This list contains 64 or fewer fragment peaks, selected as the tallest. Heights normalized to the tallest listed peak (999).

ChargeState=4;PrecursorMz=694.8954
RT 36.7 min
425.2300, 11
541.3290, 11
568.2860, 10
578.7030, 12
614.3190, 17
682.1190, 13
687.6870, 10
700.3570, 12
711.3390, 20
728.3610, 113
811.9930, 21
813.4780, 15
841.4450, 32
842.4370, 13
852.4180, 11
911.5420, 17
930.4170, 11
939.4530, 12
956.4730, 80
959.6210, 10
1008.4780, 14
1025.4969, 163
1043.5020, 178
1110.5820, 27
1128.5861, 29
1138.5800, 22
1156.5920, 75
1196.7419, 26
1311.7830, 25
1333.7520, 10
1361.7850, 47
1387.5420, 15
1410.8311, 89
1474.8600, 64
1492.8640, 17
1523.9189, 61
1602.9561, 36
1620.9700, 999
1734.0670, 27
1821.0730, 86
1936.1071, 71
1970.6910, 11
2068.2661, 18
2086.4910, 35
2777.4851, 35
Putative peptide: NLRETNLDSLPLVDTHSKRTLLIK
Confidence in the match: 0.90
PTMs: none | Formula: C121H210N36O38 | Error: -2.9 ppm | Bond coverage: 10 of 23 | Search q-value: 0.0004 | Taxon: Homo sapiens
Peak annotations:
ion	m/z
int(PLVD)	425.2300
b5	614.3190
b6-NH3	711.3390
b6	728.3610
b7	841.4450
b7 iso1	842.4370
b8-NH3	939.4530
b8	956.4730
b9-H2O	1025.4969
b9	1043.5020
a10	1128.5861
b10-H2O	1138.5800
b10	1156.5920
y10	1196.7419
y11	1311.7830
y12	1410.8311
y13	1523.9189
y14-H2O	1602.9561
y14	1620.9700
y15	1734.0670
y16	1821.0730
y17	1936.1071

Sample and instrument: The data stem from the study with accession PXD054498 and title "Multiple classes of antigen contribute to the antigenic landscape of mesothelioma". The sample was sourced from Homo sapiens. Conditions of this sample: material: pleural effusion cells; clinical group: epithelioid malignant pleural mesothelioma; extract: HLA class I peptides (W6/32 immunoprecipitation). No protease digestion was performed before the peptides were measured. Data acquired on Bruker Daltonics timsTOF series.